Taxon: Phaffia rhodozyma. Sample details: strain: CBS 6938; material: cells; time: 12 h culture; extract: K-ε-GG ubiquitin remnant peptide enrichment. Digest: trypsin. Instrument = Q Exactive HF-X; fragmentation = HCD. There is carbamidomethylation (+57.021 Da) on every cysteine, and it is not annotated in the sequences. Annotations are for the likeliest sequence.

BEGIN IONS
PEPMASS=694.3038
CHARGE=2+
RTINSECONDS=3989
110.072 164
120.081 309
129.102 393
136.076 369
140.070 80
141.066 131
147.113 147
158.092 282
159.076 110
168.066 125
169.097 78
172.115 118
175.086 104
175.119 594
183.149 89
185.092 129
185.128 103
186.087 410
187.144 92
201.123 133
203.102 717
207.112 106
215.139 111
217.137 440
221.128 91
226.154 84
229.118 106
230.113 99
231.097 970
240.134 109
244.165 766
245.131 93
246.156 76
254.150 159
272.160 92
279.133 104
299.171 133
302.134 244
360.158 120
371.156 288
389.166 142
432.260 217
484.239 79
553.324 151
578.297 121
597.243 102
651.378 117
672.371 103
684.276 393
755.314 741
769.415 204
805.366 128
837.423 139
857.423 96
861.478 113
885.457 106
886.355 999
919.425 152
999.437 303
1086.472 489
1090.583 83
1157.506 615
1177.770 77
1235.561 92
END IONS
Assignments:
175.119  y1
597.243  y4
684.276  y5
755.314  y6
886.355  y7
999.437  y8
1086.472  y9
1157.506  y10
231.097  b2
302.134  b3
389.166  b4
158.092  y1-NH3
371.156  b4-H2O
484.239  b5-H2O
203.102  a2
141.066  int AS-H2O
159.076  int AS
201.123  int SL
217.137  int LM-CO
245.131  int LM
254.150  int ASL-H2O
272.160  int ASL
120.081  F immonium
Best candidate: TEASLMASCFDR
Posterior probability: 99%
Lower-ranked matches: none
Mods: only the fixed ones; Chemical formula: C56H90N16O21S2; Precursor mass error: +1.6 ppm; Matched intensity: 58%; Bonds covered: 8 of 11; Organism: Phaffia rhodozyma; Neutral mass: 1386.593 Da; Residues the ladder does not order: T1-E2, C9-D11